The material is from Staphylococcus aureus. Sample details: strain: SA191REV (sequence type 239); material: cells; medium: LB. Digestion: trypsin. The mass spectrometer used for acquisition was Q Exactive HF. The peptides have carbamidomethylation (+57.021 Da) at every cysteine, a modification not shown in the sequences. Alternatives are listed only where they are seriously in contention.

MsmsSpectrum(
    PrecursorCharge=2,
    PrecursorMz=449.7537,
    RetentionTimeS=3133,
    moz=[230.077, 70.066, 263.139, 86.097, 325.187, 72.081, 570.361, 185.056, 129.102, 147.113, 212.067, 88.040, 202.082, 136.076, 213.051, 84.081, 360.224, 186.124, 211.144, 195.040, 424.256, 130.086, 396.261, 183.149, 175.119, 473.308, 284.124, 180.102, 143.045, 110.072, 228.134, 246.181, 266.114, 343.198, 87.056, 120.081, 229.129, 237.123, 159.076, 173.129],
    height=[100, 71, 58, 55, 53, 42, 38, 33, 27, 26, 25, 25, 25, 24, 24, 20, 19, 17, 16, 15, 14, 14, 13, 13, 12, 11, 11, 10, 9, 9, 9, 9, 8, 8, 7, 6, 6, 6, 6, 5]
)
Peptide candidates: {"DNVPLNVK": 0.99}
Molecular formula: C39H67N11O13
Calculated monoisotopic mass: 897.4920 Da
Mass error: +1.0 ppm
Share of listed intensity explained: 72%
Backbone bonds with an ion: 6 of 7
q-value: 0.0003
Organism: Staphylococcus aureus
Residues the ladder does not order: D1-N2
Peak identities: y1 = 147.113; y2 = 246.181; y3 = 360.224; y4 = 473.308; y5 = 570.361; b2 = 230.077; y1-H2O = 129.102; y1-NH3 = 130.086; y3-NH3 = 343.198; b2-H2O = 212.067; b2-NH3 = 213.051; a1 = 88.040; a2 = 202.082; internal PL-CO = 183.149; internal PL = 211.144; internal LN = 228.134; internal PLN = 325.187; internal NVPL = 424.256; P immonium = 70.066; V immonium = 72.081; K-NH3 immonium = 84.081; L/I immonium = 86.097; N immonium = 87.056